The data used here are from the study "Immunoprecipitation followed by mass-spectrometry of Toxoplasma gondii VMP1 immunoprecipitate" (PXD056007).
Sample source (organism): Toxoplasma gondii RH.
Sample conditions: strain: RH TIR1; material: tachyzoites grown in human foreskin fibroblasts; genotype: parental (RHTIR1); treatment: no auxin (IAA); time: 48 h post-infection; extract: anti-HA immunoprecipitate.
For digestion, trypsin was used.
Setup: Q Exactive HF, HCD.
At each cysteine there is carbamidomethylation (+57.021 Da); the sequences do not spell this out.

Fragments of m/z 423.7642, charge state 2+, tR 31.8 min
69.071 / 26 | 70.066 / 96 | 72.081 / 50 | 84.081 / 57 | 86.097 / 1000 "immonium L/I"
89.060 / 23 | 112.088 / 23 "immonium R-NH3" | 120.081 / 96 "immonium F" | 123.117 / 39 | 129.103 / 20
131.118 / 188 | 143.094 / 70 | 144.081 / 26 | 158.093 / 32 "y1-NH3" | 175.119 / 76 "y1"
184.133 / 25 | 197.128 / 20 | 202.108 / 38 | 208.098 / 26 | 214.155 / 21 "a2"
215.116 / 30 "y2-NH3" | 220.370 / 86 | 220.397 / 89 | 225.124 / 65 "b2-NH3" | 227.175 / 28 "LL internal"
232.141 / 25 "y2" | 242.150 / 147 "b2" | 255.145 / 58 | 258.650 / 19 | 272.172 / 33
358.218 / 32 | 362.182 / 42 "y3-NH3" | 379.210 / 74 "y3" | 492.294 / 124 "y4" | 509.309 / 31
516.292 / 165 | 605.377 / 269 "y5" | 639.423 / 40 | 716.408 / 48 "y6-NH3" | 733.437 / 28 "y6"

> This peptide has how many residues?
Peptide length = 7 residues.

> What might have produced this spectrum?
LQLLFGR, 0.99